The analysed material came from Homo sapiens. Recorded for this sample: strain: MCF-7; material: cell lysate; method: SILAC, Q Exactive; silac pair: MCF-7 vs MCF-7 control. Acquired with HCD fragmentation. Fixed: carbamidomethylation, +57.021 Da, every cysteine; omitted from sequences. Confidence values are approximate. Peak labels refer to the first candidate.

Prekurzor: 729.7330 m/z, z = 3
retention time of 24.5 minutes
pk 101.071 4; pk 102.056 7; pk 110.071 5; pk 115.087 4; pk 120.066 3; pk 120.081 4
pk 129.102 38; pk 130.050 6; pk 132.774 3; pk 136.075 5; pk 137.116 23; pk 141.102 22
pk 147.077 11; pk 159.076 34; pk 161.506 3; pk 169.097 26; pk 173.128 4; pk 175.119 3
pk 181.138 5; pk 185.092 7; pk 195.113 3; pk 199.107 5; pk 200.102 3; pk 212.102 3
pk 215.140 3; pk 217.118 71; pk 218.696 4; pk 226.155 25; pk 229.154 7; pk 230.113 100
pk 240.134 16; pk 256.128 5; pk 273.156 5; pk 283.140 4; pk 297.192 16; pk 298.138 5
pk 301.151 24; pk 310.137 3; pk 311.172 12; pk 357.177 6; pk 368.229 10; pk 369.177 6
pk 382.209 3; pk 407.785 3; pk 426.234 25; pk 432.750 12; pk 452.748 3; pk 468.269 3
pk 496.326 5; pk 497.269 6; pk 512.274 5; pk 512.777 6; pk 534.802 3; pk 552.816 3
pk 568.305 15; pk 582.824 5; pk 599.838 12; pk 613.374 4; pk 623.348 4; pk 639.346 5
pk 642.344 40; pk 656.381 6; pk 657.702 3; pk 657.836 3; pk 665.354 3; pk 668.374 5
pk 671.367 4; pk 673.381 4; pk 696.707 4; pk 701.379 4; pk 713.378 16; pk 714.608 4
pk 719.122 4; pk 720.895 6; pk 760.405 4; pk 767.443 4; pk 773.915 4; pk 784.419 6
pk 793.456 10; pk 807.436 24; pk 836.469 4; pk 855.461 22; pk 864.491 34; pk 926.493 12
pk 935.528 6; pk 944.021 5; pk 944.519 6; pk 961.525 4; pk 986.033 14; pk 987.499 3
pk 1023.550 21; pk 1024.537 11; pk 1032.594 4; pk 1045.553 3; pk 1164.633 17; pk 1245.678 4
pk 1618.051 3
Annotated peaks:
ion	m/z
y1 +T	120.066
y2 +P	217.118
y6	642.344
y7 +A	713.378
y8 +A	784.419
y9 +A	855.461
y10 +A	926.493
y11 +P	1023.550
y11^2+	512.274
y16^2+	760.405
y20^2+	944.021
b2 +TG	159.076
b3 +A	230.113
b4 +A	301.151
b8	668.374
b13	1164.633
b13^2+	582.824
b22^2+	986.033
y1-H2O	102.056
y2-H2O	199.107
b3-H2O	212.102
b4-H2O	283.140
a4	273.156
int AP-CO	141.102
int AP	169.097
int GAA	200.102
int KP	226.155
int AAP	240.134
int PAK	297.192
int PAE	298.138
int AAPA	311.172
int APAK	368.229
int PAEA	369.177
int PAAAA	382.209
int KPAE	426.234
int PAKAK	496.326
y11^2+ M+1	512.777
y20^2+ M+1	944.519
Best match: TGAAPAKAKPAEAPAAAAPKAEPT (confidence 0.99)
Calculated mass: 2186.1695 Da | Intensity explained: 61% | Bond coverage: 12 of 23 | Protein's organism: Homo sapiens | Observed mass: 2186.177 Da